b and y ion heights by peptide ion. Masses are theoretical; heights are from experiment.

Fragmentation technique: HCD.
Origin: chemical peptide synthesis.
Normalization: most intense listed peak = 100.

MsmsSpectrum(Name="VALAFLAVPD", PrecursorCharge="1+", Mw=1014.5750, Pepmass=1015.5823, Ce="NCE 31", ions=[(171.1128, 5, "b2"), (231.0975, 24, "y2"), (284.1969, 24, "b3"), (330.1660, 4, "y3"), (355.2340, 39, "b4"), (502.3024, 100, "b5"), (615.3865, 86, "b6"), (686.4236, 90, "b7"), (785.4920, 11, "b8")])

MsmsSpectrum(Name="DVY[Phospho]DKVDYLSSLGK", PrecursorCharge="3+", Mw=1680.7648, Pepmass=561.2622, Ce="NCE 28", ions=[(147.1128, 12, "y1"), (204.1343, 16, "y2"), (215.1026, 18, "b2"), (317.2183, 6, "y3"), (404.2504, 9, "y4"), (458.1323, 2, "b3"), (491.2824, 45, "y5"), (555.3137, 2, "y10 2+"), (573.1592, 3, "b4"), (604.3665, 19, "y6"), (612.8271, 11, "y11 2+"), (701.2542, 11, "b5"), (734.3420, 100, "y12 2+"), (767.4298, 11, "y7"), (783.8762, 4, "y13 2+"), (882.4567, 16, "y8"), (915.3495, 7, "b7"), (981.5251, 8, "y9"), (1078.4128, 5, "b8")])

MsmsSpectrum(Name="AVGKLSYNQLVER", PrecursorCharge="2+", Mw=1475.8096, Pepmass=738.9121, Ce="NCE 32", ions=[(171.1128, 12, "b2"), (175.1190, 19, "y1"), (228.1343, 3, "b3"), (304.1616, 11, "y2"), (356.2292, 9, "b4"), (403.2299, 9, "y3"), (469.3133, 27, "b5"), (516.3140, 8, "y4"), (556.3453, 5, "b6"), (625.3486, 14, "y10 2+"), (644.3726, 7, "y5"), (653.8593, 34, "y11 2+"), (703.3936, 6, "y12 2+"), (719.4086, 3, "b7"), (758.4155, 20, "y6"), (833.4516, 1, "b8"), (921.4789, 28, "y7"), (961.5101, 1, "b9"), (1008.5109, 100, "y8"), (1074.5942, 1, "b10"), (1121.5950, 78, "y9"), (1249.6899, 3, "y10"), (1306.7114, 20, "y11")])

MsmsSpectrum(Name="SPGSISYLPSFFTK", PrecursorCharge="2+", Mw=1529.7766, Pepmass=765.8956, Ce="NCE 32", ions=[(147.1128, 10, "y1"), (185.0921, 30, "b2"), (242.1135, 46, "b3"), (248.1605, 20, "y2"), (329.1456, 44, "b4"), (395.2289, 23, "y3"), (442.2296, 15, "b5"), (529.2617, 4, "b6"), (542.2973, 11, "y4"), (629.3293, 5, "y5"), (692.3250, 4, "b7"), (722.3796, 7, "y13 2+"), (726.3821, 100, "y6"), (805.4091, 5, "b8"), (839.4662, 23, "y7"), (1002.5295, 16, "y8"), (1089.5615, 48, "y9"), (1136.5623, 1, "b11"), (1202.6456, 13, "y10"), (1289.6776, 6, "y11"), (1346.6991, 11, "y12")])

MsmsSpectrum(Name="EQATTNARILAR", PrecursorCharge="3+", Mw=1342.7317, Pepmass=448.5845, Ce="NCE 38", ions=[(175.1190, 42, "y1"), (246.1561, 9, "y2"), (258.1085, 4, "b2"), (314.7163, 3, "y5 2+"), (350.2348, 13, "y6 2+"), (359.2401, 13, "y3"), (407.2563, 26, "y7 2+"), (457.7802, 60, "y8 2+"), (472.3242, 19, "y4"), (508.3040, 66, "y9 2+"), (543.8226, 100, "y10 2+"), (607.8518, 4, "y11 2+"), (813.5054, 3, "y7")])

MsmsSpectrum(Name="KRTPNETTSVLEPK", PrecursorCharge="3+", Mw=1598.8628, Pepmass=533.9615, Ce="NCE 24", ions=[(147.1128, 5, "y1"), (187.1077, 2, "y3 2+"), (244.1656, 91, "y2"), (293.1840, 2, "y5 2+"), (299.1770, 3, "b5 2+"), (363.6983, 21, "b6 2+"), (373.2082, 7, "y3"), (387.2238, 5, "y7 2+"), (414.2221, 35, "b7 2+"), (437.7477, 3, "y8 2+"), (464.7460, 21, "b8 2+"), (486.2922, 20, "y4"), (508.2620, 9, "b9 2+"), (557.7962, 15, "b10 2+"), (585.3607, 14, "y5"), (597.3467, 2, "b5"), (607.8168, 2, "y11 2+"), (614.3383, 19, "b11 2+"), (658.3406, 3, "y12 2+"), (672.3926, 38, "y6"), (678.8595, 100, "b12 2+"), (726.3893, 7, "b6"), (727.3859, 4, "b13 2+"), (736.3912, 8, "y13 2+"), (773.4404, 35, "y7"), (827.4370, 3, "b7"), (874.4880, 13, "y8"), (1003.5306, 3, "y9")])

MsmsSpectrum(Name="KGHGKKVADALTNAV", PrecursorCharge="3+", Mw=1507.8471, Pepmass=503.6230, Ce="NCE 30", ions=[(118.0863, 38, "y1"), (186.1237, 2, "b2"), (189.1234, 19, "y2"), (323.1826, 5, "b3"), (368.2348, 3, "b7 2+"), (380.2041, 2, "b4"), (403.7534, 2, "b8 2+"), (461.2669, 5, "b9 2+"), (496.7854, 13, "b10 2+"), (508.2990, 3, "b5"), (553.3275, 45, "b11 2+"), (603.8513, 36, "b12 2+"), (636.3940, 1, "b6"), (660.8727, 100, "b13 2+"), (696.3913, 69, "b14 2+"), (806.4995, 1, "b8"), (921.5265, 2, "b9"), (992.5636, 2, "b10")])

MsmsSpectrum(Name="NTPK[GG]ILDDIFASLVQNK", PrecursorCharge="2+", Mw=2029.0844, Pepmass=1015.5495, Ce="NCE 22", ions=[(216.0979, 2, "b2"), (261.1557, 3, "y2"), (389.2143, 7, "y3"), (488.2827, 2, "y4"), (555.2885, 3, "b4"), (601.3668, 2, "y5"), (668.3726, 5, "b5"), (688.3988, 4, "y6"), (759.4359, 5, "y7"), (781.4567, 3, "b6"), (896.4836, 4, "b7"), (906.5043, 6, "y8"), (908.0042, 100, "y15 2+"), (958.5280, 9, "y16 2+"), (1019.5884, 2, "y9"), (1124.5946, 3, "b9"), (1134.6154, 4, "y10"), (1249.6423, 5, "y11"), (1271.6631, 3, "b10"), (1342.7002, 3, "b11"), (1362.7263, 7, "y12"), (1475.8104, 4, "y13")])

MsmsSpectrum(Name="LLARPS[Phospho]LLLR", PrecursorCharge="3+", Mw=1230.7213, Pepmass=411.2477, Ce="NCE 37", ions=[(175.1190, 100, "y1"), (227.1754, 11, "b2"), (288.2030, 15, "y2"), (389.7148, 5, "y6 2+"), (401.2871, 10, "y3"), (514.3712, 18, "y4")])

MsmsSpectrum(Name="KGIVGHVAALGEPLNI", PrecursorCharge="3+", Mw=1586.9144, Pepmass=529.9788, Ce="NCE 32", ions=[(132.1019, 35, "y1"), (186.1237, 1, "b2"), (246.1448, 57, "y2"), (296.6819, 6, "b6 2+"), (299.2078, 3, "b3"), (346.2161, 10, "b7 2+"), (359.2289, 1, "y3"), (381.7347, 32, "b8 2+"), (398.2762, 5, "b4"), (417.2532, 61, "b9 2+"), (455.2976, 2, "b5"), (456.2816, 8, "y4"), (473.7953, 27, "b10 2+"), (502.3060, 49, "b11 2+"), (566.8273, 100, "b12 2+"), (592.3566, 9, "b6"), (615.3537, 32, "b13 2+"), (671.8957, 5, "b14 2+"), (691.4250, 6, "b7"), (728.9172, 1, "b15 2+"), (762.4621, 5, "b8"), (833.4992, 12, "b9"), (946.5833, 13, "b10"), (1003.6047, 4, "b11")])